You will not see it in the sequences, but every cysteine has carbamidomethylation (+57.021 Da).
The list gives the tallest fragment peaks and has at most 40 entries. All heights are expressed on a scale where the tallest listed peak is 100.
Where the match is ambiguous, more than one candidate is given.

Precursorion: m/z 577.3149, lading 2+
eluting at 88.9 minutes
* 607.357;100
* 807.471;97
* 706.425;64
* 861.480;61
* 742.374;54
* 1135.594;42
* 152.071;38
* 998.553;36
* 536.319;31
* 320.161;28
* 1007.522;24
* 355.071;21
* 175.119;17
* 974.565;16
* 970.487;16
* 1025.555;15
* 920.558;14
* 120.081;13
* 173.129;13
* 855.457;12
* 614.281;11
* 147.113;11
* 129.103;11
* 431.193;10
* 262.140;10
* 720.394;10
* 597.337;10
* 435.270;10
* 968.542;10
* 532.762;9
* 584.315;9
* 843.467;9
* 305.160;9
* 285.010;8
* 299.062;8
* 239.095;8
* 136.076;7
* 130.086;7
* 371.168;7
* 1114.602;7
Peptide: QGLLPLTFDK and a sodium ion in place of a proton (+21.982 Da), position not fixed by the fragments [probable, 90%]
Observed mass: 1152.615 Da
Marked peaks:
742.374: y6
1007.522: b9
1025.555: y9
120.081: F immonium
855.457: y7
147.113: y1
129.103: y1-18
431.193: y3
968.542: y8
130.086: y1-17

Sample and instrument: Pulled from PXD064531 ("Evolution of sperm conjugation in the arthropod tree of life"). The sample: organism: Cuerna striata; material: spermatostyles (pooled from several males); extract: SDS-PAGE gel slice, in-gel tryptic digest; fraction: gel slice 3. Protease used: trypsin. What were the spectra measured on? Orbitrap Fusion Lumos.